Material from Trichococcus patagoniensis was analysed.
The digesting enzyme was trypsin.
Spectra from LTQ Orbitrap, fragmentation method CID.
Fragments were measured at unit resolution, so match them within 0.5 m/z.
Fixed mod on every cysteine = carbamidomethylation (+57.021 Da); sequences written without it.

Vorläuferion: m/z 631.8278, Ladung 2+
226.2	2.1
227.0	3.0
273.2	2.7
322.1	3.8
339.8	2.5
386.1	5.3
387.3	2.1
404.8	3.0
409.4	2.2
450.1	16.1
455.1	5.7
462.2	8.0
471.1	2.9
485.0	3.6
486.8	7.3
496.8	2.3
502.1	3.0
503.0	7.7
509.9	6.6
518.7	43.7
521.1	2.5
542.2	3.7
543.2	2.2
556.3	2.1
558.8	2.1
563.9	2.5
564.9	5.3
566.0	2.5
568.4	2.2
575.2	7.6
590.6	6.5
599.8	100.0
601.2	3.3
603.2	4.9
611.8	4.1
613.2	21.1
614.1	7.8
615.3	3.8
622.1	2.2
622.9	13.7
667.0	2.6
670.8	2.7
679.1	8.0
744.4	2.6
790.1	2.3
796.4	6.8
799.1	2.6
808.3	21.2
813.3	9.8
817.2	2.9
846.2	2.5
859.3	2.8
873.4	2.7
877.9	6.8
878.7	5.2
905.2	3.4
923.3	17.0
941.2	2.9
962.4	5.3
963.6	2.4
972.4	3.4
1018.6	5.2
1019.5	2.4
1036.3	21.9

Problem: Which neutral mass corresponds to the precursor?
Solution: By the relation M = (m/z − 1.00728) × 2, M is 1261.641 Da.

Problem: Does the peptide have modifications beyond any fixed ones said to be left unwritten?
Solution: Yes. Present: oxidation on M9.

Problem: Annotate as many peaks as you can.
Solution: y3 (450.1); y5 (679.1); y6 (808.3); y7 (923.3); y7 2+ (462.2); y8 (1036.3); y8 2+ (518.7); b2 (227.0); b4 (455.1); b7 (813.3); y6-H2O (790.1); y7-H2O (905.2); precursor-H2O 2+ (622.9)

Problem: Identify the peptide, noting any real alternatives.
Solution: {"LLLDENDKM[Oxidation]R": "99%"}

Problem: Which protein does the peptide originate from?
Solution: Leucine--tRNA ligase (leuS, A0A2T5IKM5), residues 633 to 642.

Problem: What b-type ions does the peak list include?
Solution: b2, b4 and b7.